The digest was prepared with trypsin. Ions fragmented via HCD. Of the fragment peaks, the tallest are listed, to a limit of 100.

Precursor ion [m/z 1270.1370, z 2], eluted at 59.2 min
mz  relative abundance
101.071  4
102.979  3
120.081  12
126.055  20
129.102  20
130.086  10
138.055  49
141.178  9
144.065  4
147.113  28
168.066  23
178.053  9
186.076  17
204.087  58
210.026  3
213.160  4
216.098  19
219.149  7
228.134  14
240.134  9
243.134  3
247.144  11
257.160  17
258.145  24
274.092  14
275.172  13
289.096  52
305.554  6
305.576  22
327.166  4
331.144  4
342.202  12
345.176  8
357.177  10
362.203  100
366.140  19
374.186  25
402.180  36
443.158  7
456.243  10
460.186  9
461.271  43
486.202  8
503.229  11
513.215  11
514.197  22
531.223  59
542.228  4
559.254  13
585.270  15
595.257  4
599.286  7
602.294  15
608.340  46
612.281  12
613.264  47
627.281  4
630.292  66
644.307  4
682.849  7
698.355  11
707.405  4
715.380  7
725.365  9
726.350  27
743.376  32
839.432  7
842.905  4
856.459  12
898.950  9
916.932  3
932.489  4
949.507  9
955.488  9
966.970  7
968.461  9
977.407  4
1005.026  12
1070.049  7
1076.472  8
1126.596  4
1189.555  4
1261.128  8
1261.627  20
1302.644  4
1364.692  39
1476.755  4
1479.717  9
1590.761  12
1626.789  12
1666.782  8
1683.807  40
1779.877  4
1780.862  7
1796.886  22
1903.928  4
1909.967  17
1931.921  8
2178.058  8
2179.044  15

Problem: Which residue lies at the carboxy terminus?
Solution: K = lysine.

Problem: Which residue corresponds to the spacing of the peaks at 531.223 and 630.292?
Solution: The residue mass of valine (V) is 99.068, which matches the gap of 99.069.

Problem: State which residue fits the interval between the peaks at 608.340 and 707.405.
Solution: The gap equals 99.065 and corresponds to valine (V), which has a residue mass of 99.068.

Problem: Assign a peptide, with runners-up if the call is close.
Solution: ACNLEVILGFDGSRDQNVFVSQK
Confidence in the match: confident
Lower-ranked matches: none

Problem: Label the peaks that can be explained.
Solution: 101.071 immonium Q; 120.081 immonium F; 129.102 y1-H2O; 130.086 y1-NH3; 147.113 y1; 213.160 int. VI; 216.098 int. SQ; 219.149 int. VF-CO; 228.134 int. NL; 243.134 int. LE; 247.144 int. VF; 257.160 y2-H2O; 258.145 y2-NH3; 275.172 y2; 289.096 b3; 331.144 int. CNL; 342.202 int. LEV; 345.176 y3-NH3; 357.177 int. NLE; 362.203 y3; 374.186 a4; 402.180 b4; 456.243 int. NLEV; 460.186 int. CNLE; 461.271 y4; 503.229 a5; 513.215 b5-H2O; 514.197 b5-NH3; 531.223 b5; 602.294 a6; 608.340 y5; 612.281 b6-H2O; 613.264 b6-NH3; 630.292 b6; 682.849 y12++; 707.405 y6; 715.380 a7; 725.365 b7-H2O; 726.350 b7-NH3; 743.376 b7; 839.432 b8-NH3; 856.459 b8; 898.950 y16++; 916.932 b17++; 932.489 y8-NH3; 949.507 y8; 955.488 y17++; 1005.026 y18++; 1261.128 parent-H2O++; 1261.627 parent-NH3++; 1364.692 y12; 1479.717 y13; 1590.761 b15; 1626.789 y14; 1666.782 y15-NH3; 1683.807 y15; 1779.877 y16-NH3; 1796.886 y16; 1903.928 a18; 1909.967 y17; 1931.921 b18; 2178.058 b20; 2179.044 b20 isotope